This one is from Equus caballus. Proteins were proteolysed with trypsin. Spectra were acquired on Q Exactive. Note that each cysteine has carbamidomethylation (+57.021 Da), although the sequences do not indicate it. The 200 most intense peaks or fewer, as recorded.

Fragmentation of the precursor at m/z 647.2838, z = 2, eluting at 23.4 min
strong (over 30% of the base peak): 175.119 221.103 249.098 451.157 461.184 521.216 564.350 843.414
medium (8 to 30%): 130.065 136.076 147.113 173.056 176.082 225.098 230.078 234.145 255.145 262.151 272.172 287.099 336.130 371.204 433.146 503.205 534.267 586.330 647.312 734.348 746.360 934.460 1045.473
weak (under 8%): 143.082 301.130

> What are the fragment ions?
m/z 175.119: y1
m/z 221.103: a2
m/z 225.098: HS internal
m/z 249.098: b2
m/z 255.145: y2-NH3
m/z 272.172: y2
m/z 336.130: b3
m/z 433.146: b4-H2O
m/z 451.157: b4
m/z 586.330: y5
m/z 746.360: y6
m/z 843.414: y7
m/z 1045.473: y9

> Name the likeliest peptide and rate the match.
[Gln->pyro-Glu]-QHSDPCSLNPR
Match probability: 99%

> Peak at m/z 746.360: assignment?
Identity of m/z 746.360: y6 - the last 6 residues (CSLNPR), charge 1+.

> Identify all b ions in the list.
b2, b3 and b4.